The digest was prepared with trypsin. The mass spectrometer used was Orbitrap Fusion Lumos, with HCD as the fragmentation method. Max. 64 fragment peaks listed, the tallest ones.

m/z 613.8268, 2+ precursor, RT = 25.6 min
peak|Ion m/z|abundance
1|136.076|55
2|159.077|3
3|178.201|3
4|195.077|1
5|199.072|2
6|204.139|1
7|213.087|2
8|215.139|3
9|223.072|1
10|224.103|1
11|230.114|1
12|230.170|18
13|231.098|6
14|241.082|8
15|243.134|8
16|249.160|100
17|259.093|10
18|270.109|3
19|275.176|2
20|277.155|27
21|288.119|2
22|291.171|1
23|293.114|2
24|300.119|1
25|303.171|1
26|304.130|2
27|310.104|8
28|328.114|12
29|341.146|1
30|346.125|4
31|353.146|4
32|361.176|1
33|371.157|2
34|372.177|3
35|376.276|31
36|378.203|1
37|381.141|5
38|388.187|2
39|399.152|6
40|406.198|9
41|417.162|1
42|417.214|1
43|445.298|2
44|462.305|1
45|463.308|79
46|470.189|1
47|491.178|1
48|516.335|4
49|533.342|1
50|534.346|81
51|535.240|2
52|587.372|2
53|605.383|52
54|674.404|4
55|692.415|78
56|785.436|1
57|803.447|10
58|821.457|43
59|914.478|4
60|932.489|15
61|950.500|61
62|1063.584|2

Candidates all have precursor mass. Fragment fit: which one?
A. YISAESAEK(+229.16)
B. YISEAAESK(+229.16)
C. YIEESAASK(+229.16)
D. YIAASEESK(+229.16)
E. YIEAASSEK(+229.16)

C, peptide YIEESAASK(+229.16). How many b and y ions does each candidate match? 4 for A, 5 for B, 11 for C, 5 for D and 6 for E.

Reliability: 99%
Marked peaks: [(249.160, "a2"), (534.346, "y3"), (463.308, "y2"), (692.415, "y5"), (950.500, "y7"), (136.076, "imm Y"), (605.383, "y4"), (821.457, "y6"), (376.276, "y1"), (277.155, "b2"), (230.170, "whole tag"), (932.489, "y7-18"), (328.114, "int(EES-18)"), (259.093, "int(EE)"), (803.447, "y6-18"), (406.198, "b3"), (243.134, "int(IE)"), (241.082, "int(EE-18)"), (231.098, "int(EE-28)"), (674.404, "y5-18"), (346.125, "int(EES)"), (516.335, "y3-18"), (159.077, "int(SA)"), (215.139, "int(IE-28)"), (372.177, "int(IEE)"), (270.109, "int(ESA-18)"), (445.298, "y2-18"), (535.240, "b4"), (1063.584, "y8"), (587.372, "y4-18"), (388.187, "b3-18"), (288.119, "int(ESA)"), (230.114, "int(SAA)"), (417.162, "int(EESA)"), (378.203, "a3")]